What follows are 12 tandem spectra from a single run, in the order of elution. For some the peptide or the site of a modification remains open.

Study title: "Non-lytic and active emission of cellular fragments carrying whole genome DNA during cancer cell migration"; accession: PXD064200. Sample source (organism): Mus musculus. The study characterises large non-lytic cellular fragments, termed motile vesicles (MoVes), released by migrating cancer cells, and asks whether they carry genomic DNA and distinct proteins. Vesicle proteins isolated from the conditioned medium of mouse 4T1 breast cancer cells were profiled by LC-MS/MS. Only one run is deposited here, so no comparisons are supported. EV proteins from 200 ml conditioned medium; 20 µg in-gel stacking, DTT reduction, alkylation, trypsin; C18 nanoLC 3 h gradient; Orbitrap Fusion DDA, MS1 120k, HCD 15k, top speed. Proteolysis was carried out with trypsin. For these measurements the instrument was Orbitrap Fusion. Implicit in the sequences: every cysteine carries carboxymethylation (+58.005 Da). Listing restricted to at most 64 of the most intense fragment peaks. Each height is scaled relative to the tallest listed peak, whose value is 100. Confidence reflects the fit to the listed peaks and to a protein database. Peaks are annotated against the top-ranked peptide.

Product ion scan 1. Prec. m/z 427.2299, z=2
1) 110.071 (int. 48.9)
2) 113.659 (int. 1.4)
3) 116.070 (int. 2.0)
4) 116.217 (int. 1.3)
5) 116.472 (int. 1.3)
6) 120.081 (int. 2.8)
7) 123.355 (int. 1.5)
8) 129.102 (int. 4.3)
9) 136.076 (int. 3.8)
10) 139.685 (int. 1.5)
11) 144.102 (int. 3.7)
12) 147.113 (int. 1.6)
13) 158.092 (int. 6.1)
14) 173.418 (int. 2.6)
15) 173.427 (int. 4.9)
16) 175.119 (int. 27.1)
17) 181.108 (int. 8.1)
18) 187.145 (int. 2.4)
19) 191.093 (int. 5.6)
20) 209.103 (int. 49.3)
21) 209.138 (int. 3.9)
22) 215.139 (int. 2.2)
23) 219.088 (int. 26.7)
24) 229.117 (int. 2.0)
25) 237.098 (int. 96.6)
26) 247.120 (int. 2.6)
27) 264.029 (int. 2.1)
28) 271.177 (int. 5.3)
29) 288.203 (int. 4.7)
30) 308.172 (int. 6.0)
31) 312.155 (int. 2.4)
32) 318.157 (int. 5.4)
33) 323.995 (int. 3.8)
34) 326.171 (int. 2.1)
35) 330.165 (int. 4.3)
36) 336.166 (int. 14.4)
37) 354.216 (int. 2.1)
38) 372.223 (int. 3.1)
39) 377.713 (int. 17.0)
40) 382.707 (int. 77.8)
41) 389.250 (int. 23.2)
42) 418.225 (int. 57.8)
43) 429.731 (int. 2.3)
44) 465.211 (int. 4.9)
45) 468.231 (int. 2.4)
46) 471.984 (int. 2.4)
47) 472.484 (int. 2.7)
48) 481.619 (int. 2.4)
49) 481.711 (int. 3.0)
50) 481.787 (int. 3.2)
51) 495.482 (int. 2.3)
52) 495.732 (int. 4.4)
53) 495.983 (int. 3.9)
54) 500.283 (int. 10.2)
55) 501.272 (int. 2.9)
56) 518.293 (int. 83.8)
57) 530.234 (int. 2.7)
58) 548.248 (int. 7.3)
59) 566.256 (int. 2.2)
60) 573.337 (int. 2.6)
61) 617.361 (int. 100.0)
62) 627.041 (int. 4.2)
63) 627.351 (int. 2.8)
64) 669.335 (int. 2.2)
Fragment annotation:
  175.119 y1
  288.203 y2
  389.250 y3
  518.293 y4
  617.361 y5
  377.713 y6++
  237.098 b2
  336.166 b3
  465.211 b4
  566.256 b5
  158.092 y1-NH3
  271.177 y2-NH3
  372.223 y3-NH3
  500.283 y4-H2O
  501.272 y4-NH3
  219.088 b2-H2O
  318.157 b3-H2O
  548.248 b5-H2O
  209.103 a2
  308.172 a3
  418.225 prec-H2O++
  187.145 internal-TL-CO
  215.139 internal-TL
  229.117 internal-VE
  312.155 internal-VET-H2O
  330.165 internal-VET
  110.071 Imm-H
Likeliest peptide: (+27.99)-AHVETLR
Estimated confidence: strong
Competing matches: nothing close
Modifications: formylation on the N-terminus | Observed mass: 852.445 Da

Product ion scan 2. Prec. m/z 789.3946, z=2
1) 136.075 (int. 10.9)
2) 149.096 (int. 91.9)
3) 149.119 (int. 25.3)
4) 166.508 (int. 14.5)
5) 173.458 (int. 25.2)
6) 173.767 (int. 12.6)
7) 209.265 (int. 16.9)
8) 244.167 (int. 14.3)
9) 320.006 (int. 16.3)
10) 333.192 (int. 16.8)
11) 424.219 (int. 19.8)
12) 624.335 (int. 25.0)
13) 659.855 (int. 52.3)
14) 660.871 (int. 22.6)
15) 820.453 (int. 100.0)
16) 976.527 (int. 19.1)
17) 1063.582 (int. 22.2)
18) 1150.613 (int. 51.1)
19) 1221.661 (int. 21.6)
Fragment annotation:
  424.219 y3
  624.335 y5
  820.453 y7
  1063.582 y9
  1150.613 y10
  1221.661 y11
  659.855 y12++
  136.075 Imm-Y
Likeliest peptide: GDSPASS(+27.99)KPVSINYK
Estimated confidence: weak
Competing matches: GDSPASSK(+27.99)PVSINYK (very weak)
The doubt is over which residue is modified.
Observed mass: 1576.775 Da

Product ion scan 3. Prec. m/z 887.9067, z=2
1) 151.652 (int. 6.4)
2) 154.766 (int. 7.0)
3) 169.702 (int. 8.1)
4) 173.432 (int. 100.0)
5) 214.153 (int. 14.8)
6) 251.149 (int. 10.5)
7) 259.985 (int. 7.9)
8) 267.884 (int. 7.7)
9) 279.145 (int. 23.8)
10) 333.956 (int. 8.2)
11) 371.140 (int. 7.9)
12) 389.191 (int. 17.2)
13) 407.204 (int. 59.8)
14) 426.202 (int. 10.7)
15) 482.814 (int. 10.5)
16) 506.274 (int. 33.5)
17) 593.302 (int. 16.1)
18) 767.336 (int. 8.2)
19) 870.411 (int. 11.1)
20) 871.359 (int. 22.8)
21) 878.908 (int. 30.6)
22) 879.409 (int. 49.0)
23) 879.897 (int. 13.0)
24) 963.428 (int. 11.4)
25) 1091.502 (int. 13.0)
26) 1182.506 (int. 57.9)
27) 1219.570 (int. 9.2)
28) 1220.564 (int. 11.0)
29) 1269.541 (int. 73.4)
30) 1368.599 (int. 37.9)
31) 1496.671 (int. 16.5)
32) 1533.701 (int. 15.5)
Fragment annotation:
  871.359 y7
  1182.506 y10
  1269.541 y11
  1368.599 y12
  1496.671 y13
  279.145 b2
  407.204 b3
  506.274 b4
  593.302 b5
  389.191 b3-H2O
  251.149 a2
  878.908 prec-H2O++
  879.409 prec-H2O++ isotope
Likeliest peptide: (+27.99)-LHQVSPVDSGEYVCR
Estimated confidence: very weak
Competing matches: nothing close
Observed mass: 1773.799 Da

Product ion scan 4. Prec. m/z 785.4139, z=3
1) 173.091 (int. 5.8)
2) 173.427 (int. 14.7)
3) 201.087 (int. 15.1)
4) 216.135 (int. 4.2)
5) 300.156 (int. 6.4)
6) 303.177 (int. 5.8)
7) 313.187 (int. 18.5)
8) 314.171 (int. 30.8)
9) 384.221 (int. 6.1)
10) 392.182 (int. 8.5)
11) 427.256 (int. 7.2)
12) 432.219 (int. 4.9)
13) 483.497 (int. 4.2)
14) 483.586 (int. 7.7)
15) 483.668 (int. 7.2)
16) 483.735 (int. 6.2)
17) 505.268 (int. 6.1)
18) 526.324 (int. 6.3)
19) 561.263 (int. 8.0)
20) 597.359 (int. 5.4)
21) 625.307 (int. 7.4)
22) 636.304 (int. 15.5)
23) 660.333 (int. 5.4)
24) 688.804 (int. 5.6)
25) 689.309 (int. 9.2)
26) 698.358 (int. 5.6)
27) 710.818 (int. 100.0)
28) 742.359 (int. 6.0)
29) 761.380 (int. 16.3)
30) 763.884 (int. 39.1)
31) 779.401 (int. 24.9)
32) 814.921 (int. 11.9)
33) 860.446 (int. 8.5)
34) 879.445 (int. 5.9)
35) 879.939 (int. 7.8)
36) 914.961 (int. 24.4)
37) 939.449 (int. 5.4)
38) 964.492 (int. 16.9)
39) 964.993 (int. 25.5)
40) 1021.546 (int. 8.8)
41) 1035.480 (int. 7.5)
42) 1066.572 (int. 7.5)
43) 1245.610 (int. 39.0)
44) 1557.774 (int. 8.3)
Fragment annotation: no assignments
Likeliest peptide: not identified
Observed mass: 2353.220 Da

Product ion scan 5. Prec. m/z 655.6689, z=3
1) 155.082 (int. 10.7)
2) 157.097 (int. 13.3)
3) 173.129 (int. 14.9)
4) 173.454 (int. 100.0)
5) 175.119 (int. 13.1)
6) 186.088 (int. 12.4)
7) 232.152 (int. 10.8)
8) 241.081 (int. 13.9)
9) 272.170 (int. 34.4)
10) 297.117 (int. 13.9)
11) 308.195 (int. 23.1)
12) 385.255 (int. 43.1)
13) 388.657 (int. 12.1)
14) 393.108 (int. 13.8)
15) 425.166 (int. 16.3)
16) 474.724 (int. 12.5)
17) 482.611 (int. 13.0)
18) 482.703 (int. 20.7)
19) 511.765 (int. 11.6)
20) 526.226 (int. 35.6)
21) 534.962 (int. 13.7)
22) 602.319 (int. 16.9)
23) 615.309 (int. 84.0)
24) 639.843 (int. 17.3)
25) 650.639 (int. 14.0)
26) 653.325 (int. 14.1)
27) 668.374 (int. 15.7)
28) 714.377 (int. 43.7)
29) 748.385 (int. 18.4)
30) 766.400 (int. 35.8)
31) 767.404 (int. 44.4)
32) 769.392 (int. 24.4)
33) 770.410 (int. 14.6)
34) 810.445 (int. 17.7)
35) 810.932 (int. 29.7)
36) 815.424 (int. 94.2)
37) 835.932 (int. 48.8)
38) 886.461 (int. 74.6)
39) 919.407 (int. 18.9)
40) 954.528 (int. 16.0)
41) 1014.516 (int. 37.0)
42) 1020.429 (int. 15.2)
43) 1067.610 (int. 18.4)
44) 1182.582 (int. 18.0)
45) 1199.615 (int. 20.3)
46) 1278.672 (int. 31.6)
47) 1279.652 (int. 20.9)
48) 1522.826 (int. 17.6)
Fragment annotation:
  175.119 y1
  272.170 y2
  385.255 y3
  615.309 y5
  714.377 y6
  815.424 y7
  886.461 y8
  1014.516 y9
  1199.615 y11
  1522.826 y14
  810.445 y15++
  653.325 b6
  766.400 b7
  1182.582 y11-NH3
  241.081 b2-H2O
  425.166 b4-H2O
  748.385 b7-H2O
  186.088 internal-GQ
  308.195 internal-PPL
Likeliest peptide: EESPPLIGQQATVS(+27.99)DIPR
Estimated confidence: strong
Competing matches: nothing close
Modifications: formylation on S14 | Observed mass: 1963.985 Da

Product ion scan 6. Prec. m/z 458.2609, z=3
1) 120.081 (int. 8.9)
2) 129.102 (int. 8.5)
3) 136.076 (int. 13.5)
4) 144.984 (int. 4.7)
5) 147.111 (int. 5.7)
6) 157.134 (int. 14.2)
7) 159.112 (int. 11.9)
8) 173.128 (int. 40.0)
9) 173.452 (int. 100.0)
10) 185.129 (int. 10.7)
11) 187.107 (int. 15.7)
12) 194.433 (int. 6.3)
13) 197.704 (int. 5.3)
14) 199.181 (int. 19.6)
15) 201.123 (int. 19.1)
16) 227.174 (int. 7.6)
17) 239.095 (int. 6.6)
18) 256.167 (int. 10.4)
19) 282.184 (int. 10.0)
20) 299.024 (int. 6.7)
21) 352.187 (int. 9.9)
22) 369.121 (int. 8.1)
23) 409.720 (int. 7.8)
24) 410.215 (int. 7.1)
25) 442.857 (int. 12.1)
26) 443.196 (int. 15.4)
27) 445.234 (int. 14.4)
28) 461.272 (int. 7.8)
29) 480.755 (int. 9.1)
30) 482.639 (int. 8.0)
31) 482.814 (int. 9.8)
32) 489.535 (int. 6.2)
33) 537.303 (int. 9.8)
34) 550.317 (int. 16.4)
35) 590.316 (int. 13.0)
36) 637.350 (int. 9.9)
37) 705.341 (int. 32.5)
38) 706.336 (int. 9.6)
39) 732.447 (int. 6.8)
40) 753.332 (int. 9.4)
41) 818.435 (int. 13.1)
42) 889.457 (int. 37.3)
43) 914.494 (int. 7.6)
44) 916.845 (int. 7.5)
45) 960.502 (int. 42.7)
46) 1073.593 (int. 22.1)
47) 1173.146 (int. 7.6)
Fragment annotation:
  147.111 y1
  461.272 y4
  590.316 y5
  705.341 y6
  818.435 y7
  409.720 y7++
  889.457 y8
  445.234 y8++
  960.502 y9
  480.755 y9++
  1073.593 y10
  537.303 y10++
  637.350 y12++
  187.107 b2
  129.102 y1-H2O
  282.184 b3-H2O
  159.112 a2
  256.167 internal-LAA
Likeliest peptide: VSILAAIDEAS(+27.99)KK
Estimated confidence: strong
Competing matches: nothing close
Modifications: formylation on S11 | Observed mass: 1371.761 Da

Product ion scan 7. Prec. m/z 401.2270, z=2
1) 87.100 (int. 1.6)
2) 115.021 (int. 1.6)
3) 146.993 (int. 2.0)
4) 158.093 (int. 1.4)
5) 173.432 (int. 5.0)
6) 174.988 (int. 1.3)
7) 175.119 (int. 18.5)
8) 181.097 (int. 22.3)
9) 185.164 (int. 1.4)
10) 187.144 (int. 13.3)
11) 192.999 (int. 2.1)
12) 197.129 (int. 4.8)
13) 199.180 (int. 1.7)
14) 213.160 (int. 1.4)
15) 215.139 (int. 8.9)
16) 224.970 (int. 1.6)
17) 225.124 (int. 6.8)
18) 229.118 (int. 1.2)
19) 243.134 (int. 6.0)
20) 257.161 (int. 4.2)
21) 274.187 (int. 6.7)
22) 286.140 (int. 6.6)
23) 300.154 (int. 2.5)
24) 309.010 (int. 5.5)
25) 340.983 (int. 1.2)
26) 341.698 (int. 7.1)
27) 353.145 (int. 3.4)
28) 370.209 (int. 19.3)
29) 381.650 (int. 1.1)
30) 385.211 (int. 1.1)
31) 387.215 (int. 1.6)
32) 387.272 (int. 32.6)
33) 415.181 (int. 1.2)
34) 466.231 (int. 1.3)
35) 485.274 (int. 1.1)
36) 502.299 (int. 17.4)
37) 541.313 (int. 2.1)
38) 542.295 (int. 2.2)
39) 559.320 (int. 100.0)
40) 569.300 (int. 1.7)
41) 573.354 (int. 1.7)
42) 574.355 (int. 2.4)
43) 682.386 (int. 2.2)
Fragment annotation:
  175.119 y1
  274.187 y2
  387.272 y3
  502.299 y4
  559.320 y5
  243.134 b2
  300.154 b3
  415.181 b4
  158.093 y1-NH3
  257.161 y2-NH3
  485.274 y4-NH3
  541.313 y5-H2O
  542.295 y5-NH3
  225.124 b2-H2O
  215.139 a2
  185.164 internal-LV-CO
  213.160 internal-LV
  229.118 internal-DL
  286.140 internal-LGD
  385.211 internal-GDLV
Likeliest peptide: (+27.99)-TLGDLVR
Estimated confidence: moderate
Competing matches: T(+27.99)LGDLVR (very weak)
The doubt is over which residue is modified.
Observed mass: 800.439 Da

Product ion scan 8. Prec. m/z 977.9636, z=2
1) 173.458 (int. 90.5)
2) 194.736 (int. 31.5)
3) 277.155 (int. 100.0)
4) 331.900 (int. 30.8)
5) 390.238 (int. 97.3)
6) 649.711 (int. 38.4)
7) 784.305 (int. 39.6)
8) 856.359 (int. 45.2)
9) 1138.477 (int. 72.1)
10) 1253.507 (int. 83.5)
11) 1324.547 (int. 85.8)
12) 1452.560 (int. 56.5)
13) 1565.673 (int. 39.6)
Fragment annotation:
  1138.477 y10
  1253.507 y11
  1324.547 y12
  1565.673 y14
  277.155 b2
  390.238 b3
Likeliest peptide: LYILQAS(+27.99)PADAGEYVCR
Estimated confidence: weak
Competing matches: nothing close
Observed mass: 1953.913 Da

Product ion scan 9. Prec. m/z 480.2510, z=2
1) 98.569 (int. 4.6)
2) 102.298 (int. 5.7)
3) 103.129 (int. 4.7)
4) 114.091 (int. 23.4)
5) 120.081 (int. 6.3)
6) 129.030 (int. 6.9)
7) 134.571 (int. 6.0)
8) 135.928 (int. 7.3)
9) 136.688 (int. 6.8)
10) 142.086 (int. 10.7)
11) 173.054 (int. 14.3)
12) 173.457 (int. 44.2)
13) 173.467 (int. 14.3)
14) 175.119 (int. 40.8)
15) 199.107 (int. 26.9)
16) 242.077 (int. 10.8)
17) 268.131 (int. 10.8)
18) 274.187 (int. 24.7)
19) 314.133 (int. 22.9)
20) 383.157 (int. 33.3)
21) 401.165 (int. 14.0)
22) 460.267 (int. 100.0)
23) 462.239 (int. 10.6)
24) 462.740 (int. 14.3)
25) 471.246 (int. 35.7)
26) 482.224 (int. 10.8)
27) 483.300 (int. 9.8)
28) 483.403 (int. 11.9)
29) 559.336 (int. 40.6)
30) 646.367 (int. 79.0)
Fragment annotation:
  175.119 y1
  274.187 y2
  460.267 y3
  559.336 y4
  646.367 y5
  142.086 b1
  199.107 b2
  314.133 b3
  401.165 b4
  383.157 b4-H2O
  482.224 b5-H2O
  114.091 a1
  471.246 prec-H2O++
  173.054 internal-GD
Likeliest peptide: (+27.99)-IGDSVWVR
Estimated confidence: strong
Competing matches: nothing close
Modifications: formylation on the N-terminus | Observed mass: 958.487 Da

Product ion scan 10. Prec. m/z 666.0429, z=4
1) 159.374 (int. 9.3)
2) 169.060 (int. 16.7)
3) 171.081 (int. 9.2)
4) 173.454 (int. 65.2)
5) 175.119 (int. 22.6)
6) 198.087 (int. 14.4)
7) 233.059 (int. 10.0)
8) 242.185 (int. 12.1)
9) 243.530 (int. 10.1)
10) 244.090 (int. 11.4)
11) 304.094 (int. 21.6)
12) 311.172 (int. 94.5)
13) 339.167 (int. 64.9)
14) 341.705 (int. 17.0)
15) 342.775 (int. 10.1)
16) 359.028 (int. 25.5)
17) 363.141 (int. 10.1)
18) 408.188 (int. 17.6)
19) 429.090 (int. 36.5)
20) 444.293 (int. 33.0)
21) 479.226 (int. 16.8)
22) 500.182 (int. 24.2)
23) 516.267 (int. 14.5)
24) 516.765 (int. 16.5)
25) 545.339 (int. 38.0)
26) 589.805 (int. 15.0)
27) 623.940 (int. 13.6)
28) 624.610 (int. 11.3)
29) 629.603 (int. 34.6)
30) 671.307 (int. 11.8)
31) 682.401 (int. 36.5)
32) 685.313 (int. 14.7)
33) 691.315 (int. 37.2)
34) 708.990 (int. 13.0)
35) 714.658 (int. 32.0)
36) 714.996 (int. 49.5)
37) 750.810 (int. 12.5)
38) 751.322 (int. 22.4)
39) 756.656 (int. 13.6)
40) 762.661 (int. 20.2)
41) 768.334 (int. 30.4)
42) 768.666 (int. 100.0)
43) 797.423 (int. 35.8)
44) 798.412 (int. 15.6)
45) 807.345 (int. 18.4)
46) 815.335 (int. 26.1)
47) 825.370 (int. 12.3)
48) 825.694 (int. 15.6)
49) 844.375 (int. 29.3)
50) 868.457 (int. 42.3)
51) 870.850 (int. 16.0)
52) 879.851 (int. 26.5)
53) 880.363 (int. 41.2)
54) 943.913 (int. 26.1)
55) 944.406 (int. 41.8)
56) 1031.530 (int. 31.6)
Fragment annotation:
  175.119 y1
  444.293 y4
  545.339 y5
  682.401 y6
  341.705 y6++
  797.423 y7
  868.457 y8
  1031.530 y9
  516.267 y9++
  589.805 y10++
  750.810 y12++
  815.335 y13++
  879.851 y14++
  943.913 y15++
  629.603 y15+++
  714.658 y18+++
  768.334 y19+++
  244.090 b3
  870.850 y14-H2O++
  169.060 b2-H2O
  339.167 b4-H2O
  500.182 b5-H2O
  233.059 internal-CA
  242.185 internal-LK
  304.094 internal-CAA
  516.765 y9++ isotope
  714.996 y18+++ isotope
  768.666 y19+++ isotope
  944.406 y15++ isotope
Likeliest peptide: EGGLCAALKEECCFYADHTGLVR with an M+2 precursor
Estimated confidence: moderate
Competing matches: EGGLCAALKEECCFYADHTGIVR with an M+2 precursor (very weak)
Leucine and isoleucine cannot be told apart here.
Observed mass: 2660.142 Da (M+2 peak)

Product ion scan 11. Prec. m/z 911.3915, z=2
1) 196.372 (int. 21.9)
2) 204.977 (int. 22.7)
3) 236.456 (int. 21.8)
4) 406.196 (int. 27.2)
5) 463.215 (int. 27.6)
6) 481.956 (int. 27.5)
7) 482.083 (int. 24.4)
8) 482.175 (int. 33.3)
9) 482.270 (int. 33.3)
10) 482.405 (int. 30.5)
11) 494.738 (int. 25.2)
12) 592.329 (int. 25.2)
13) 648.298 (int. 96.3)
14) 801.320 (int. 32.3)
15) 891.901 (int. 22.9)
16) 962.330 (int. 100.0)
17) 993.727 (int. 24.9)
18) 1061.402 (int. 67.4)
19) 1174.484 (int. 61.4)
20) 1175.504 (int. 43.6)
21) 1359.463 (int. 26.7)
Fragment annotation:
  801.320 y7
  962.330 y8
  1061.402 y9
  1174.484 y10
  406.196 b3
  463.215 b4
  648.298 b6
Likeliest peptide: (+27.99)-TYLGNALVCTCYGGSR
Estimated confidence: weak
Competing matches: nothing close
Observed mass: 1820.768 Da

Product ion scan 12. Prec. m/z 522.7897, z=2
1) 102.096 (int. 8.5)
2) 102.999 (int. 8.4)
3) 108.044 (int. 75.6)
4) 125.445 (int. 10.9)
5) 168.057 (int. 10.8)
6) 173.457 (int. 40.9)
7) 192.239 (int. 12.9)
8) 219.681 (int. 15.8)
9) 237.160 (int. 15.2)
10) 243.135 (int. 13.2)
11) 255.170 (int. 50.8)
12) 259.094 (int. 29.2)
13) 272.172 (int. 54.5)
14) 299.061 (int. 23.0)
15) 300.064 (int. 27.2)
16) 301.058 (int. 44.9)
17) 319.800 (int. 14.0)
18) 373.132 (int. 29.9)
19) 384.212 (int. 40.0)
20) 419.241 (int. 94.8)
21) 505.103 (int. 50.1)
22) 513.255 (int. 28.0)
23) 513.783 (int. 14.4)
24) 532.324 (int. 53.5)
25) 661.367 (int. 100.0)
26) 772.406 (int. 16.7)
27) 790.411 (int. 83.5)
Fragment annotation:
  272.172 y2
  419.241 y3
  532.324 y4
  661.367 y5
  790.411 y6
  255.170 b2
  384.212 b3
  513.255 b4
  772.406 y6-H2O
  237.160 b2-H2O
  513.783 prec-H2O++
  243.135 internal-LE
  259.094 internal-EE
Likeliest peptide: (+27.99)-LLEEIFPR
Estimated confidence: strong
Competing matches: nothing close
Modifications: formylation on the N-terminus | Observed mass: 1043.565 Da